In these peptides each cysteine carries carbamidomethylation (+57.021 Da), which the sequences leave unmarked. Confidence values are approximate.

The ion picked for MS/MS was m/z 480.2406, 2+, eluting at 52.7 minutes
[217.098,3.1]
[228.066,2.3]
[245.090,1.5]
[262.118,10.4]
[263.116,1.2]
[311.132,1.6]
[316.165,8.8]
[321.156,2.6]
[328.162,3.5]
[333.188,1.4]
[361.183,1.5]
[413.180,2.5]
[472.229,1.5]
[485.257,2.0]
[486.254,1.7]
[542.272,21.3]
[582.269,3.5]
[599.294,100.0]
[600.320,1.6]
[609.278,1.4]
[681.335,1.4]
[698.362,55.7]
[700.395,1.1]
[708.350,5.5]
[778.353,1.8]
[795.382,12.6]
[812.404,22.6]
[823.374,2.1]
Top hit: FNVGGFYR (prob. 99%)
PTMs: none; Explained intensity: 86%; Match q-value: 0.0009; Protein match: Outer membrane receptor proteins, mostly Fe transport (SAMN05444388_101690, A0A1M5H4G5); Location: 282-289; Neutral mass: 958.467 Da; Order taken from the database: G5-R8
Fragment ions: 542.272 = y4 | 599.294 = y5 | 698.362 = y6 | 812.404 = y7 | 262.118 = b2 | 361.183 = b3 | 321.156 = y2-NH3 | 582.269 = y5-NH3 | 681.335 = y6-NH3 | 795.382 = y7-NH3 | 245.090 = b2-NH3 | 333.188 = a3 | 328.162 = int NVGG

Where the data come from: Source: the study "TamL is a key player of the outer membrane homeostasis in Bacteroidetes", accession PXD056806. The sample originates from Flavobacterium johnsoniae. Experimental condition: medium: CYE medium. The digesting enzyme was trypsin. Acquisition instrument: timsTOF Pro.